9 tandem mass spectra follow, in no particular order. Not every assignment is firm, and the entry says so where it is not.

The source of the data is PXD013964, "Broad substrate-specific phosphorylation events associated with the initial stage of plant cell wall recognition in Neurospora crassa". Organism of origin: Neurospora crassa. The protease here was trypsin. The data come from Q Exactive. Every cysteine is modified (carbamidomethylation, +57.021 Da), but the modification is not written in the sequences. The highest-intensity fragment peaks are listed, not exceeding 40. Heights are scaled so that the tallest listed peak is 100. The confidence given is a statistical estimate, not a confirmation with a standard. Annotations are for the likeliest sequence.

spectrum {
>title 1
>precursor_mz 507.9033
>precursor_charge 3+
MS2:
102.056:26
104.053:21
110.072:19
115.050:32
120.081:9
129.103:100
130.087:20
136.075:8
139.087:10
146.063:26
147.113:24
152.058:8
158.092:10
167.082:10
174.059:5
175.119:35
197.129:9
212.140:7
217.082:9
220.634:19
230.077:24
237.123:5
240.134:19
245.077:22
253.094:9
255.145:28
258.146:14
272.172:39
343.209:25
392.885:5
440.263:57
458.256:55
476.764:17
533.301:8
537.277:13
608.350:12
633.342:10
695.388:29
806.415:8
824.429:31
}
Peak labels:
* 440.263 = y4
* 272.172 = y2
* 175.119 = y1
* 115.050 = b2
* 824.429 = y8-H3PO4
* 695.388 = y7-H3PO4
* 255.145 = y2-NH3
* 102.056 = imm. E
* 343.209 = y3
* 230.077 = b3
* 245.077 = int. DE
* 220.634 = y4(2+)
* 240.134 = int. KE-H2O
* 476.764 = y9-H3PO4(2+)
* 258.146 = int. KE
* 608.350 = y6-H3PO4
* 158.092 = y1-NH3
* 217.082 = int. ES
* 533.301 = y10-H3PO4(2+)
Putative IDs:
- GGDELKESVS(+79.97)PAPR (confidence 90%)
- GGDELKES(+79.97)VSPAPR (confidence 10%)
Too few site-determining ions to place the modification firmly.
Modified residues: phosphorylation on S10
Precursor error: +0.6 ppm
Explained intensity: 54%
Cleavages seen: 6 of 13
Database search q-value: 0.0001
Source protein: Dynein light chain (NCU02610, V5IRH6)
Residues: 2-15
Species: Neurospora crassa
Measured neutral mass: 1520.688 Da

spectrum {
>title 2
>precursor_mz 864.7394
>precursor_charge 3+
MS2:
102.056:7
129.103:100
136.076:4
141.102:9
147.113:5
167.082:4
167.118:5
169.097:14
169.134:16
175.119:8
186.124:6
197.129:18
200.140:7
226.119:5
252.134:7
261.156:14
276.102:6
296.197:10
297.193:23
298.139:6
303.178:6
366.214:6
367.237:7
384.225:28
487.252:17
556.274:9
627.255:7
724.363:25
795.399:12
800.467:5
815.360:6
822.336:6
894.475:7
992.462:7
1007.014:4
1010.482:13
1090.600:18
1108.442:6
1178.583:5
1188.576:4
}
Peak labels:
* 129.103 = y1-H2O
* 384.225 = b4-H3PO4
* 724.363 = y7-H3PO4
* 297.193 = int. PAK
* 1090.600 = y11-H3PO4
* 487.252 = y4
* 261.156 = y2
* 1010.482 = b10-H3PO4
* 795.399 = y8-H3PO4
* 296.197 = int. PVV
* 556.274 = y5-H3PO4
* 367.237 = int. PVVA
* 102.056 = imm. E
* 894.475 = y9-H3PO4
* 992.462 = y9
* 822.336 = y7
* 1108.442 = b10
* 298.139 = int. PAE
* 1178.583 = b12-H3PO4
* 147.113 = y1
* 1007.014 = y20-H3PO4(2+)
* 1188.576 = y11
Putative IDs:
- KTAT(+79.97)PAEEAEPAKPVVAPAS(+79.97)PENK (confidence 80%)
- KT(+79.97)ATPAEEAEPAKPVVAPAS(+79.97)PENK (confidence 10%)
Too few site-determining ions to place the modification firmly.
Source protein: HMG box domain-containing protein (NCU03126, Q7SFW9)
Residues: 267-290
Species: Neurospora crassa
Measured neutral mass: 2591.196 Da

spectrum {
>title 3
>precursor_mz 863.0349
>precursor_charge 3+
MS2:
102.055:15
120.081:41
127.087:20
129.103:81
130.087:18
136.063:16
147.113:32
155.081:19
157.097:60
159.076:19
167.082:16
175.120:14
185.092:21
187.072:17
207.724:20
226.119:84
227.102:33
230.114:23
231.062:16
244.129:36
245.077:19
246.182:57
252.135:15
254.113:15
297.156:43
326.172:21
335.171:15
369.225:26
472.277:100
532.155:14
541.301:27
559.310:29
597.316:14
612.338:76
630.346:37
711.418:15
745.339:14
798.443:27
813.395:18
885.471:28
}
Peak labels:
* 472.277 = y4
* 226.119 = b3-H2O
* 129.103 = a2
* 612.338 = y6-H2O
* 157.097 = b2
* 246.182 = y2
* 297.156 = b4-H2O
* 630.346 = y6
* 244.129 = b3
* 227.102 = int. PE
* 147.113 = y1
* 559.310 = y5
* 885.471 = y9-H3PO4
* 798.443 = y8-H3PO4
* 541.301 = y5-H2O
* 326.172 = int. PEV
* 185.092 = int. PS
* 159.076 = int. SA
* 245.077 = int. DE
* 130.087 = y1-NH3
* 187.072 = int. DA
* 167.082 = int. PS-H2O
* 231.062 = int. DD
* 102.055 = imm. E
Putative IDs:
- GVSAPSSTTGVDADDDESS(+79.97)VASPEVK (confidence 65%)
- GVSAPSSTTGVDADDDES(+79.97)SVASPEVK (confidence 15%)
- GVSAPSSTTGVDADDDESSVAS(+79.97)PEVK (confidence 10%)
Too few site-determining ions to place the modification firmly.
Source protein: Uncharacterized protein (NCU03083, Q7SDS7)
Residues: 175-200
Species: Neurospora crassa
Measured neutral mass: 2586.083 Da

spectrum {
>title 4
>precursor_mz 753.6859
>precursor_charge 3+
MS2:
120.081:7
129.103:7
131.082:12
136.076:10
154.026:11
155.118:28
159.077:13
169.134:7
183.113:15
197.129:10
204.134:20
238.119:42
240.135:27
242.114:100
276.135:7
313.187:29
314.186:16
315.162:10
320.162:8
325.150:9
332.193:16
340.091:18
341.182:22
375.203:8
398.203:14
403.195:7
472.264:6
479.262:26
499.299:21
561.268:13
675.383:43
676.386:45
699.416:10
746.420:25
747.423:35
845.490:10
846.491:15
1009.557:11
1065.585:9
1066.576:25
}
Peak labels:
* 238.119 = b3-H3PO4
* 499.299 = y5
* 699.416 = y7
* 325.150 = b4-H3PO4
Putative IDs:
- S(+79.97)PASPTDASSNTNHLTVPIGGR (confidence 50%)
- SPAS(+79.97)PTDASSNTNHLTVPIGGR (confidence 5%)
Too few site-determining ions to place the modification firmly.
Measured neutral mass: 2258.036 Da

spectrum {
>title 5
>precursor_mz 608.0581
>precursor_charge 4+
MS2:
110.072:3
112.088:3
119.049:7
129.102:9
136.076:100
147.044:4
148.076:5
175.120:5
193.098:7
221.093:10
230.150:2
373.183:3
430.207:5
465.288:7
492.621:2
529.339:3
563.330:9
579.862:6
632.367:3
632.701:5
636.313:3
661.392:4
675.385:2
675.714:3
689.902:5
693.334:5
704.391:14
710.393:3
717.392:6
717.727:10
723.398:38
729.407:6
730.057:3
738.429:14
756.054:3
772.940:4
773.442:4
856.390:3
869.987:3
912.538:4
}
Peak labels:
* 136.076 = imm. Y
* 738.429 = y13(2+)
* 221.093 = b2
* 563.330 = y5
* 193.098 = a2
* 465.288 = y8(2+)
* 579.862 = y10(2+)
* 430.207 = int. GSER
* 175.120 = y1
* 689.902 = y12(2+)
* 912.538 = y8-NH3
* 773.442 = y14-H3PO4(2+)+i
* 661.392 = y11(2+)
* 772.940 = y14-H3PO4(2+)
* 529.339 = y9(2+)
* 756.054 = y20(3+)
* 112.088 = imm. R-NH3
* 373.183 = int. SER
* 869.987 = y16-H3PO4(2+)
* 856.390 = b8-H3PO4
* 492.621 = y13(3+)
* 230.150 = int. TK
Putative IDs:
- YGSERPPS(+79.97)PGYTKPIRPPPPR (confidence 98%)
Modified residues: phosphorylation on S8
Precursor error: -0.8 ppm
Explained intensity: 61%
Cleavages seen: 10 of 20
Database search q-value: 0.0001
Source protein: Uncharacterized protein (NCU06515, Q7S878)
Residues: 248-268
Species: Neurospora crassa
Measured neutral mass: 2428.203 Da

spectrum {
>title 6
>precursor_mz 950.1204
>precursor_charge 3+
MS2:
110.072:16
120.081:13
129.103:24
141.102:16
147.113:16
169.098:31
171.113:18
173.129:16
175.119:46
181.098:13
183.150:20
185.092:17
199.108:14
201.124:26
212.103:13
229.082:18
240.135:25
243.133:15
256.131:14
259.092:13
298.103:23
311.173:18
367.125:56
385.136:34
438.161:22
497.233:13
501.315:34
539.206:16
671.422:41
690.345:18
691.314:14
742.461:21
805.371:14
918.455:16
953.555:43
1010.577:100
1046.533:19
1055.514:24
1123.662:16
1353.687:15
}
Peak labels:
* 1010.577 = y11
* 175.119 = y1
* 953.555 = y10
* 671.422 = y7
* 501.315 = y5
* 201.124 = b2
* 742.461 = y8
* 1046.533 = y22-H3PO4(2+)
* 173.129 = a2
* 1123.662 = y12
* 256.131 = int. PAS
Putative IDs:
- ISIEESMEPASADS(+79.97)PTLGPNAGLGGLVR (confidence 65%)
- ISIEESMEPAS(+79.97)ADSPTLGPNAGLGGLVR (confidence 10%)
- ISIEES(+79.97)MEPASADSPTLGPNAGLGGLVR (confidence 5%)
- ISIEESMEPASADSPT(+79.97)LGPNAGLGGLVR (confidence 5%)
Too few site-determining ions to place the modification firmly.
Source protein: Uncharacterized protein (NCU05575, Q7S6Y8)
Residues: 549-576
Species: Neurospora crassa
Measured neutral mass: 2847.339 Da

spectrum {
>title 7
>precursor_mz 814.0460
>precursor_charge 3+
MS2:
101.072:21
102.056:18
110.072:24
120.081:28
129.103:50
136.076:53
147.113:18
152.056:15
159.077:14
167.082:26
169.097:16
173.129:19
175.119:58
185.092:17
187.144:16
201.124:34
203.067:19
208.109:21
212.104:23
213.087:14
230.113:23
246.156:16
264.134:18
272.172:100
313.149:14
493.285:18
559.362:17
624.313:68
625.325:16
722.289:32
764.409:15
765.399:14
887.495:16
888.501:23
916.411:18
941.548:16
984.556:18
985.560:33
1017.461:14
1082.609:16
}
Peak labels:
* 272.172 = y2
* 624.313 = y6-H3PO4
* 175.119 = y1
* 136.076 = imm. Y
* 722.289 = y6
* 101.072 = imm. Q
* 102.056 = imm. E
* 264.134 = y5-H3PO4(2+)
* 916.411 = y8-H3PO4
* 1017.461 = y9-H3PO4
Putative IDs:
- KSSIVS(+79.97)ITTVTQTYEPADS(+79.97)PR (confidence 25%)
- KSSIVSITTVT(+79.97)QTYEPADS(+79.97)PR (confidence 15%)
- KSSIVSITT(+79.97)VTQTYEPADS(+79.97)PR (confidence 15%)
- KSS(+79.97)IVSITTVTQTYEPADS(+79.97)PR (confidence 15%)
Too few site-determining ions to place the modification firmly.
Measured neutral mass: 2439.116 Da

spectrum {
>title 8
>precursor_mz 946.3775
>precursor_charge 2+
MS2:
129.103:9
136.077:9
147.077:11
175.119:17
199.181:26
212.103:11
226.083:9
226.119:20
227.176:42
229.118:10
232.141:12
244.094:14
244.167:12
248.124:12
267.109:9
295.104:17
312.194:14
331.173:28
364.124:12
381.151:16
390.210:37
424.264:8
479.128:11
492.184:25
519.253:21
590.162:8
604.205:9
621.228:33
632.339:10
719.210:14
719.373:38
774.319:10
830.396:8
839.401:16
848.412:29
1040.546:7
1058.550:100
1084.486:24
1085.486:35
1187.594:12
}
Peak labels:
* 1058.550 = y10
* 719.373 = y7
* 390.210 = y4
* 848.412 = y8
* 519.253 = y5
* 175.119 = y1
* 1187.594 = y11
* 232.141 = y2
* 479.128 = b5-H3PO4
* 632.339 = y6
* 830.396 = y8-H2O
* 1040.546 = y10-H2O
Putative IDs:
- QGS(+79.97)GS(+79.97)QEPLESIEGTGR (confidence 99%)
Modified residues: phosphorylation on S3 and phosphorylation on S5
Precursor error: +0.4 ppm
Explained intensity: 40%
Cleavages seen: 9 of 16
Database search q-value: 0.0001
Source protein: Bromodomain protein-3 (bdp-3, V5IPQ4)
Residues: 1062-1078
Species: Neurospora crassa
Measured neutral mass: 1890.740 Da

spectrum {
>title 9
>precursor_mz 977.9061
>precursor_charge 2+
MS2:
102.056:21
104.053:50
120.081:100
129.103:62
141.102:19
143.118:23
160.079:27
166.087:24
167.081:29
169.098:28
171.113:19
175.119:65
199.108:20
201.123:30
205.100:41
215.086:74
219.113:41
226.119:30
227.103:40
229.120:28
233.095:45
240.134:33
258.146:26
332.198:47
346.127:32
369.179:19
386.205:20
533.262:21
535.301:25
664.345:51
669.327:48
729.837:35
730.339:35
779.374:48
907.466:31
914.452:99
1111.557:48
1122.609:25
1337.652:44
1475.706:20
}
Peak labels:
* 120.081 = imm. F
* 215.086 = b2-H2O
* 175.119 = y1
* 664.345 = y5
* 104.053 = imm. M
* 1111.557 = y9
* 779.374 = y6
* 669.327 = y11(2+)
* 233.095 = b2
* 1337.652 = y11
* 205.100 = a2
* 227.103 = int. PE
* 346.127 = b3-H2O
* 907.466 = y7
* 535.301 = y4
* 102.056 = imm. E
* 199.108 = int. PE-CO
Putative IDs:
- MTMSS(+79.97)PEGFKDENVFR (confidence 80%)
- MTMS(+79.97)SPEGFKDENVFR (confidence 15%)
Too few site-determining ions to place the modification firmly.
Source protein: glucokinase (NCU00575, Q7SF75)
Residues: 375-390
Species: Neurospora crassa
Measured neutral mass: 1953.798 Da